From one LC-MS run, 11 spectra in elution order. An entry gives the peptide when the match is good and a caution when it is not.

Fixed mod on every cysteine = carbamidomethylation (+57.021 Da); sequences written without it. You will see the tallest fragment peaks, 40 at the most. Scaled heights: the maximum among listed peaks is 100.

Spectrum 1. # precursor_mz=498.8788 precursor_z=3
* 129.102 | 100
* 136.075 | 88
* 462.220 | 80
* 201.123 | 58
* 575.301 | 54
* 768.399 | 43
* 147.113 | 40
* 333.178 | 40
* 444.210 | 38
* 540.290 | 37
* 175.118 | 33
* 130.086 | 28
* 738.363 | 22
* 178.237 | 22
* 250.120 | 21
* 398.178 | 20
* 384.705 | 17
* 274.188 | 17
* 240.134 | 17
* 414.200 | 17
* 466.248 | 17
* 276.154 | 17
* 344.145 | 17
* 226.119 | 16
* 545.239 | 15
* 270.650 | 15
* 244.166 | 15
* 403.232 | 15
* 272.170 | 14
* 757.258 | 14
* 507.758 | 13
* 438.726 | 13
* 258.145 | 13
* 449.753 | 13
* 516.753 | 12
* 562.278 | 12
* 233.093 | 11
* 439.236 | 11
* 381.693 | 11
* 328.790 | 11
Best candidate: SKS(ph)EMNYIEGEK (confidence 55%); S(ph)KSEMNYIEGEK (confidence 40%)
The site of the modification is ambiguous.
Explained peaks under the best match: {"129.102": "y1-H2O", "130.086": "y1-NH3", "136.075": "imm Y", "147.113": "y1", "258.145": "y2-H2O", "276.154": "y2", "333.178": "y3", "414.200": "b4-H3PO4", "444.210": "y4-H2O", "462.220": "y4", "545.239": "b5-H3PO4", "575.301": "y5", "738.363": "y6", "757.258": "b6"}

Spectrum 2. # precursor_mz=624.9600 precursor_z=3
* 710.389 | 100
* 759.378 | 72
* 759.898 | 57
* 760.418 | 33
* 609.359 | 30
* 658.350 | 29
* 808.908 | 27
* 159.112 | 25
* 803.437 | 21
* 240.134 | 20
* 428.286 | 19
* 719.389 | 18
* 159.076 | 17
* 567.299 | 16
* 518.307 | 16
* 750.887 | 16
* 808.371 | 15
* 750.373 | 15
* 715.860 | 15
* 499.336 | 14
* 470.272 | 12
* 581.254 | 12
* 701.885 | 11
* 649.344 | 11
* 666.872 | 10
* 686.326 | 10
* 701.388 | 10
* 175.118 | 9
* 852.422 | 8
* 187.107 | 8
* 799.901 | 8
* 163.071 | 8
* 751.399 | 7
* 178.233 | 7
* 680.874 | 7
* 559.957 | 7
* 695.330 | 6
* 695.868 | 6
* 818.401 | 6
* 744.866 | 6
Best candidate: ASVSDLS(ph)PRERS(ph)PALK (confidence 99%)
Explained peaks: {"159.076": "b2", "240.134": "b3-H2O", "428.286": "y4", "518.307": "y9-H3PO4^2", "567.299": "y9^2", "658.350": "y11-H3PO4^2", "715.860": "y12-H3PO4^2", "751.399": "y6", "759.378": "y13-H3PO4^2", "808.371": "y13^2", "808.908": "y14-H3PO4^2", "852.422": "y15-H3PO4^2"}

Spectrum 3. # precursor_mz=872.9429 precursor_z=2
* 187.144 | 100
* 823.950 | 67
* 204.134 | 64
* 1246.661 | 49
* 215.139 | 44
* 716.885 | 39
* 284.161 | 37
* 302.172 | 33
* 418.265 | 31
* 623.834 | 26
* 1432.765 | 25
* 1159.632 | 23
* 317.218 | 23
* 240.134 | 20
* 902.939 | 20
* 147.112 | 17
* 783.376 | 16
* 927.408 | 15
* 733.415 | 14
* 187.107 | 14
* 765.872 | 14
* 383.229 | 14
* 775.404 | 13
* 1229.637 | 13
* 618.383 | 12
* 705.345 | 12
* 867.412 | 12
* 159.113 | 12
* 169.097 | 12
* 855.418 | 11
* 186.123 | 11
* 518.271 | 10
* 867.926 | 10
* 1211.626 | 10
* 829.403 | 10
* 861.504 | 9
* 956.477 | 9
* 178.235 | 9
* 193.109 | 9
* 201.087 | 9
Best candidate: TISVSGS(ph)TAKDTVTIGK (confidence 55%); TISVSGST(ph)AKDTVTIGK (confidence 40%); TISVS(ph)GSTAKDTVTIGK (confidence 5%)
The site of the modification is ambiguous.
Explained peaks under the best match: {"147.112": "y1", "186.123": "y2-H2O", "187.107": "y2-NH3", "187.144": "a2", "204.134": "y2", "215.139": "b2", "284.161": "b3-H2O", "302.172": "b3", "317.218": "y3", "383.229": "b4-H2O", "418.265": "y4", "618.383": "y6", "623.834": "y13-H3PO4^2", "716.885": "y15-H3PO4^2", "733.415": "y7", "765.872": "y15^2", "823.950": "precursor-H3PO4^2", "861.504": "y8", "1159.632": "y12-H3PO4", "1229.637": "b13-H3PO4", "1246.661": "y13-H3PO4", "1432.765": "y15-H3PO4"}

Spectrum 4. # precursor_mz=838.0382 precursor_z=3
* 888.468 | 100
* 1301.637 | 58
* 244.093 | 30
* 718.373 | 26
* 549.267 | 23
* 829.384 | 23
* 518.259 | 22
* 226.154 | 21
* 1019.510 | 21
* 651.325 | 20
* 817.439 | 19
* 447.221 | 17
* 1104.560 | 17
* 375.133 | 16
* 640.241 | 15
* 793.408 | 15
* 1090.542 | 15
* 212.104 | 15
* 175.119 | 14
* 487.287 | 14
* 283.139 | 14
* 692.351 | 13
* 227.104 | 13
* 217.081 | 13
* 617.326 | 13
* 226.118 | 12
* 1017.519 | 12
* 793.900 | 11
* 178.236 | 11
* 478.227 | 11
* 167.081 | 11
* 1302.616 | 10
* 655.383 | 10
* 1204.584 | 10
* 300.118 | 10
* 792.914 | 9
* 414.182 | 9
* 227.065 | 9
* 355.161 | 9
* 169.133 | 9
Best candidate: SS(ph)PEIAPSDVTDESEAVTVAGNEK (confidence 45%); SSPEIAPS(ph)DVTDESEAVTVAGNEK (confidence 15%); S(ph)SPEIAPSDVTDESEAVTVAGNEK (confidence 15%); SSPEIAPSDVT(ph)DESEAVTVAGNEK (confidence 10%)
The site of the modification is ambiguous.
Explained peaks under the best match: {"300.118": "int(PSD)", "447.221": "y4", "518.259": "y5", "617.326": "y6", "718.373": "y7", "817.439": "y8", "888.468": "y9", "1017.519": "y10", "1104.560": "y11"}

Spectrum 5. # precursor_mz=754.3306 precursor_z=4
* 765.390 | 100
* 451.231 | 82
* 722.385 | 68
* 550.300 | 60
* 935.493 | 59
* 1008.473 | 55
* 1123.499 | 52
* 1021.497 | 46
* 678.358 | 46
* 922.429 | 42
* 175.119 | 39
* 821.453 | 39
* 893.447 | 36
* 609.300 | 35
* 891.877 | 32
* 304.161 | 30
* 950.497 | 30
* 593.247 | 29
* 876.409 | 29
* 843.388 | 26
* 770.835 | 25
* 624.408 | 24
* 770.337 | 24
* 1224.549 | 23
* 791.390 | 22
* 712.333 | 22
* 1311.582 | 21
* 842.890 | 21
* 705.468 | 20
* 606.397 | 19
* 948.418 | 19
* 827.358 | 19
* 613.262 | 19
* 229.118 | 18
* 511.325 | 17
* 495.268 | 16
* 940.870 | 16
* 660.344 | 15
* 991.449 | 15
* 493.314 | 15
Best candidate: SRSLS(ph)PGRS(ph)PSSYDNEIVMMNHVYK (confidence 25%); S(ph)RSLS(ph)PGRSPSSYDNEIVMMNHVYK (confidence 15%); SRS(ph)LS(ph)PGRSPSSYDNEIVMMNHVYK (confidence 5%); SRSLS(ph)PGRSPSS(ph)YDNEIVMMNHVYK (confidence 5%)
The site of the modification is ambiguous.
Explained peaks under the best match: {"593.247": "b10^2", "660.344": "y5", "770.337": "b14-H3PO4^2", "770.835": "b14-H3PO4^2 13C", "791.390": "y6", "827.358": "b15-H3PO4^2", "891.877": "b16-H3PO4^2", "922.429": "y7", "940.870": "b16^2", "948.418": "b17-H3PO4^2", "1021.497": "y8"}

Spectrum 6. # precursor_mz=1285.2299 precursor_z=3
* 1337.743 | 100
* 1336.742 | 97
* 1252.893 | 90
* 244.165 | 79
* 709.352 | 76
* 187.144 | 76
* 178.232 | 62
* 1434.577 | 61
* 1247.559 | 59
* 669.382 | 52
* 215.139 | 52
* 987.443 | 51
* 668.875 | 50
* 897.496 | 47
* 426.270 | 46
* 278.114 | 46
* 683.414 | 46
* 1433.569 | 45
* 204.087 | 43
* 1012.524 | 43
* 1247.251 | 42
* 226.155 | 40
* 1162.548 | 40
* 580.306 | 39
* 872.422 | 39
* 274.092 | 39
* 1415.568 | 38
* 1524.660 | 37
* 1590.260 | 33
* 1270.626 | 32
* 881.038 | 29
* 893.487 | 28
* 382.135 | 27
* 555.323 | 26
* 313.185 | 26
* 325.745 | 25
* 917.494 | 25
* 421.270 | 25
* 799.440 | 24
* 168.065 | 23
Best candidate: TLLDHEYDDDSEYNVDSYNMPVKDVDKELS(ph)PK (confidence 90%)
Explained peaks: {"187.144": "a2", "215.139": "b2", "226.155": "y2-H2O", "244.165": "y2", "278.114": "int(YN)", "313.185": "y3-H3PO4", "382.135": "int(DHE)", "426.270": "y4-H3PO4", "580.306": "b5", "668.875": "y12-H3PO4^2", "669.382": "y12-H3PO4^2 13C", "683.414": "y6-H3PO4", "709.352": "b6", "872.422": "b7", "897.496": "y8-H3PO4", "987.443": "b8", "1012.524": "y9-H3PO4", "1336.742": "y12-H3PO4", "1337.743": "y12-H3PO4 13C", "1415.568": "b12-H2O", "1433.569": "b12", "1434.577": "b12 13C"}

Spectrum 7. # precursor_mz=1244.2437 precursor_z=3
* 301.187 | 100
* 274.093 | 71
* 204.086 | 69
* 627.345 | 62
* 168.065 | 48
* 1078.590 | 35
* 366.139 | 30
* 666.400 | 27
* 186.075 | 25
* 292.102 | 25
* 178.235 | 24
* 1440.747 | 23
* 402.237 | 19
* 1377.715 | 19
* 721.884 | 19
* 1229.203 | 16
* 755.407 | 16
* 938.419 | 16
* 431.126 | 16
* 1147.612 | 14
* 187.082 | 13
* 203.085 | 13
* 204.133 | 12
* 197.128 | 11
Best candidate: AMVADNSVGDIES(ph)PVTPSTPGSPPVS(ph)PGPLSPGATPGK (confidence 20%); AMVADNS(ph)VGDIESPVTPSTPGSPPVS(ph)PGPLSPGATPGK (confidence 10%); AMVADNSVGDIESPVT(ph)PSTPGSPPVS(ph)PGPLSPGATPGK (confidence 10%); AMVADNSVGDIESPVTPSTPGS(ph)PPVS(ph)PGPLSPGATPGK (confidence 5%)
The site of the modification is ambiguous.
Explained peaks under the best match: {"203.085": "b2", "204.133": "y2", "301.187": "y3", "402.237": "y4", "627.345": "y7", "1078.590": "y12", "1147.612": "y13-H3PO4"}

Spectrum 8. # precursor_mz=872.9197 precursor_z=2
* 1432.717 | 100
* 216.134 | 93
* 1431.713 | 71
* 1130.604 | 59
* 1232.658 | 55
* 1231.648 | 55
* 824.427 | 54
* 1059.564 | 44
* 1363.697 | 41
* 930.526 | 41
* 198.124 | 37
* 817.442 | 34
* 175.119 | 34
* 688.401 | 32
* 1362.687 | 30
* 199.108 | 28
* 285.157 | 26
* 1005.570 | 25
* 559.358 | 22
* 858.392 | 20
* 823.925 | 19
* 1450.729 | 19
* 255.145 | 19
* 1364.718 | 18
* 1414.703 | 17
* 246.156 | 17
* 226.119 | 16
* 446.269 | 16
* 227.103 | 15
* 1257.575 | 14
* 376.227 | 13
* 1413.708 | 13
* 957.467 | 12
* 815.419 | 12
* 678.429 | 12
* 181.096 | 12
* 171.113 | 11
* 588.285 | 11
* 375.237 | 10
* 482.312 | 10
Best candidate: SKS(ph)MTAELEELASIR (confidence 90%)
Explained peaks: {"175.119": "y1", "198.124": "b2-H2O", "199.108": "b2-NH3", "216.134": "b2", "285.157": "b3-H3PO4", "375.237": "y3", "446.269": "y4", "559.358": "y5", "588.285": "b6-H3PO4", "688.401": "y6", "817.442": "y7", "823.925": "precursor-H3PO4^2", "930.526": "y8", "1059.564": "y9", "1130.604": "y10", "1231.648": "y11", "1232.658": "y11 13C", "1362.687": "y12", "1363.697": "y12 13C", "1431.713": "y13-H3PO4", "1432.717": "y13-H3PO4 13C"}

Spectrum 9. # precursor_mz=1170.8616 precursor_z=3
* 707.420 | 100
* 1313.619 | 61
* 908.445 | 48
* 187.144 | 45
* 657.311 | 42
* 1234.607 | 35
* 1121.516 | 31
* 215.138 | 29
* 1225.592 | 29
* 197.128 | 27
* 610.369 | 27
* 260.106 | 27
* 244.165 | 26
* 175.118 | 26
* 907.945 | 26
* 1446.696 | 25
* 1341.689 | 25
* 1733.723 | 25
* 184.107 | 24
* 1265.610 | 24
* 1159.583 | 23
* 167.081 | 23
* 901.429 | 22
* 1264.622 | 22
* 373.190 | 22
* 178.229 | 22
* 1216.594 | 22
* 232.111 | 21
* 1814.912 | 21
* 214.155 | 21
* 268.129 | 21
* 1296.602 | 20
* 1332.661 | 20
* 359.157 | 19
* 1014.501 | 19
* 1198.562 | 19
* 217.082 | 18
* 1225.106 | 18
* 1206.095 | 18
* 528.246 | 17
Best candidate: QM(ox)LAPTS(ph)PALM(ox)NGGQSPPAFQDALHTAMQYPK (confidence 30%); QM(ox)LAPTSPALM(ox)NGGQS(ph)PPAFQDALHTAMQYPK (confidence 15%); QM(ox)LAPT(ph)SPALM(ox)NGGQSPPAFQDALHTAMQYPK (confidence 5%); QMLAPT(ph)SPALM(ox)NGGQSPPAFQDALHTAM(ox)QYPK (confidence 5%)
The site of the modification is ambiguous.
Explained peaks under the best match: {"244.165": "y2", "907.945": "y16^2", "908.445": "y16^2 13C", "1159.583": "y10", "1814.912": "y16"}

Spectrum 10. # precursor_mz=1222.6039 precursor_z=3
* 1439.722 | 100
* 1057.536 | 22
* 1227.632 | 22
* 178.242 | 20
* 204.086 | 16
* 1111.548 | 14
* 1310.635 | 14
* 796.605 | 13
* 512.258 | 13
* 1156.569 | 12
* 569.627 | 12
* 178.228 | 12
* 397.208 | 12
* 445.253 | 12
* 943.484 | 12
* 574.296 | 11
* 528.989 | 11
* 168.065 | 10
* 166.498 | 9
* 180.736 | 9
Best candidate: S(ph)LSGTLTELDDKLSSGLTSGALPDAVNQQLEAAQR (confidence 10%); SLS(ph)GTLTELDDKLSSGLTSGALPDAVNQQLEAAQR (confidence 10%); SLSGTLTELDDKLS(ph)SGLTSGALPDAVNQQLEAAQR (confidence 10%); SLSGTLTELDDKLSSGLTS(ph)GALPDAVNQQLEAAQR (confidence 10%)
The site of the modification is ambiguous.
Explained peaks under the best match: {"397.208": "int(ALPD)", "445.253": "y4", "574.296": "y5", "943.484": "y8", "1057.536": "y9", "1227.632": "y11", "1439.722": "y13"}

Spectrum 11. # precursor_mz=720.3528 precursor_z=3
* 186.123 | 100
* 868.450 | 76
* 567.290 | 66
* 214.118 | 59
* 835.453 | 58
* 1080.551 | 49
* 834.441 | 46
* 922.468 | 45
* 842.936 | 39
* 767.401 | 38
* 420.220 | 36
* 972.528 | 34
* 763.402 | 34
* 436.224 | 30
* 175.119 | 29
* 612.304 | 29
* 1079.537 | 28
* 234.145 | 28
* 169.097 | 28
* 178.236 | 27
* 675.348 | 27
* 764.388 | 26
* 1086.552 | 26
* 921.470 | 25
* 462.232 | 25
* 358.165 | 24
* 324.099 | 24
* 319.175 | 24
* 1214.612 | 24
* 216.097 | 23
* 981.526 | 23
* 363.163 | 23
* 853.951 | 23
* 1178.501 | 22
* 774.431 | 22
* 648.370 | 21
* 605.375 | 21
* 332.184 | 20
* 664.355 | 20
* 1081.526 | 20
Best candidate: SRTPTS(ph)PLEELTSLFTSGR (confidence 40%); SRT(ph)PTSPLEELTSLFTSGR (confidence 30%); S(ph)RTPTSPLEELTSLFTSGR (confidence 10%); SRTPT(ph)SPLEELTSLFTSGR (confidence 10%)
The site of the modification is ambiguous.
Explained peaks under the best match: {"175.119": "y1", "319.175": "y3", "420.220": "y4", "567.290": "y5", "612.304": "b6-H3PO4", "767.401": "y7", "868.450": "y8", "981.526": "y9", "1080.551": "b10-H3PO4", "1178.501": "b10"}
Probable second peptide in the scan: NVVSQFVSSMSASADVLAMSK (3+, m/z 720.03): b2 214.118, y2 234.145, y4 436.224, y6 648.370, b6 675.348, y7 763.402, y8 834.441, y9 921.470, y11 1079.537

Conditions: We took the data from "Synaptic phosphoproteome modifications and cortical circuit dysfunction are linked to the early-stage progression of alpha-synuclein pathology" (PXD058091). The specimen is from Mus musculus. The sample: strain: C57; material: sensorimotor cortex homogenate; treatment: alpha-synuclein preformed fibrils; time: 3 months post-injection; extract: phosphopeptide enrichment (PolyMAC). Enzymatic digestion was performed using trypsin. Fragmentation by HCD; spectra measured on Orbitrap Fusion Lumos.